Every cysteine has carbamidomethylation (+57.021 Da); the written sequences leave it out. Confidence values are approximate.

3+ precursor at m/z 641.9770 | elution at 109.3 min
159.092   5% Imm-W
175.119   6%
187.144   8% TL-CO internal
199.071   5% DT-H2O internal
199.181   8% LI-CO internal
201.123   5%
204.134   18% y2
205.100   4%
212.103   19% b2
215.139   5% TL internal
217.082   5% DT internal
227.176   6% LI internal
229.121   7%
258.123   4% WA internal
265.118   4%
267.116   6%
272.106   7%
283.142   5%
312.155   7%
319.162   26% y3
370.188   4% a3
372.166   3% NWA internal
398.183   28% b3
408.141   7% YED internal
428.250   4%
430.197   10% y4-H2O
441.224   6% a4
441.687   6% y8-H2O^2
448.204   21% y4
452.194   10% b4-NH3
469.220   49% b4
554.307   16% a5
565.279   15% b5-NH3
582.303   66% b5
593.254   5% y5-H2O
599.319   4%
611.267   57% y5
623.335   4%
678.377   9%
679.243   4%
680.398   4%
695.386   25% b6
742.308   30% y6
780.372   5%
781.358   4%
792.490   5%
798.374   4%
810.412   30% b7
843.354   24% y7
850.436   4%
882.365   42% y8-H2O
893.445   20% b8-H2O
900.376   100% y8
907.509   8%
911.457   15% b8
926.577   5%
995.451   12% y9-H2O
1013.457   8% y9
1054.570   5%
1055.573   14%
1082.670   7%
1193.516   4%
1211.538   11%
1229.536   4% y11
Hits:
1. PNWALIDTLGTMYEDGK [confident]
Mods: none | Error: +0.4 ppm | Share of listed intensity explained: 82% | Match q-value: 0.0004 | Protein: Cytosol aminopeptidase (g.22071, A0A1B6F9Z0) | Measured neutral mass: 1922.909 Da

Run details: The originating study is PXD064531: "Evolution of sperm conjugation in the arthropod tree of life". Spermatostyles microdissected from seminal vesicles, sperm removed, solubilised in Laemmli buffer, separated by SDS-PAGE into 4 slices, in-gel trypsin digestion; nanoLC C18 90 min gradient on Orbitrap Fusion Lumos, data-dependent top-20 CID MS/MS. Sample details: organism: Cuerna striata; material: spermatostyles (pooled from several males); extract: SDS-PAGE gel slice, in-gel tryptic digest; fraction: gel slice 3. Proteins were proteolysed with trypsin. Acquisition instrument: Orbitrap Fusion Lumos.